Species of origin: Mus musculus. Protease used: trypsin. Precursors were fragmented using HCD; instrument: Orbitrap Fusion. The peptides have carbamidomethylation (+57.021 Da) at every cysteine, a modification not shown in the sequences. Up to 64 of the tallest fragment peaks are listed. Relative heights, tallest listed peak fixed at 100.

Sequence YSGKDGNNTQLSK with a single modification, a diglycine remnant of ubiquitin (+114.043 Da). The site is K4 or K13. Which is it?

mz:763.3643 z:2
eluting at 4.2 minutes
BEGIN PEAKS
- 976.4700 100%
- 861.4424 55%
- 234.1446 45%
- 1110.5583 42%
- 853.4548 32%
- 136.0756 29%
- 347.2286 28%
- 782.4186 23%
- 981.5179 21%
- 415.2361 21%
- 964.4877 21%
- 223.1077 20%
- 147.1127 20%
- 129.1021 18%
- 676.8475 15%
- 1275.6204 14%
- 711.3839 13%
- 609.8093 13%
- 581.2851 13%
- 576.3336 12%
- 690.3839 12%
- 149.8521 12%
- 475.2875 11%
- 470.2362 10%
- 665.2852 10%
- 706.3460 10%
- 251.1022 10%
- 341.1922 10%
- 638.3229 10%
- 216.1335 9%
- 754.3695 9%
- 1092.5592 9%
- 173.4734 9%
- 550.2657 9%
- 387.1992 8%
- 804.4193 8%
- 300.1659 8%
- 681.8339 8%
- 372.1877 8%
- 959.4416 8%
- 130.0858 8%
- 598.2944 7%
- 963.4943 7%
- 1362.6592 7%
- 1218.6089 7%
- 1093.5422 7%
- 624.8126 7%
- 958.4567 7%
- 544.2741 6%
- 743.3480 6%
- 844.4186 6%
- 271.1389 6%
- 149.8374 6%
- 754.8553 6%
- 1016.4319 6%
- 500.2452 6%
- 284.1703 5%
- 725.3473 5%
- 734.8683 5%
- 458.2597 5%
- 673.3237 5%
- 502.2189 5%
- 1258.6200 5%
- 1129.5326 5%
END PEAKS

The modification is located at K4, i.e. YSGK(gg)DGNNTQLSK. A modification at K4 accounts for y2 at 234.1446, y8 at 861.4424 and y9 at 976.4700, whereas one at K13 does not.

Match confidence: near certain, 99%
Assignments:
y9: 976.4700
y8: 861.4424
y2: 234.1446
imm(Y): 136.0756
y3: 347.2286
a2: 223.1077
y1: 147.1127
y1-18: 129.1021
y11: 1275.6204
y10^2: 609.8093
y5: 576.3336
y6: 690.3839
y4: 475.2875
b5: 665.2852
b2: 251.1022
y11^2: 638.3229
y2-18: 216.1335
b4: 550.2657
int SGK(gg): 387.1992
y7: 804.4193
int GK(gg): 300.1659
y12^2: 681.8339
y9-17: 959.4416
y1-17: 130.0858
y12: 1362.6592
y10: 1218.6089
y9-18: 958.4567
y8-17: 844.4186
prec-17^2: 754.8553
y4-17: 458.2597
y12-17^2: 673.3237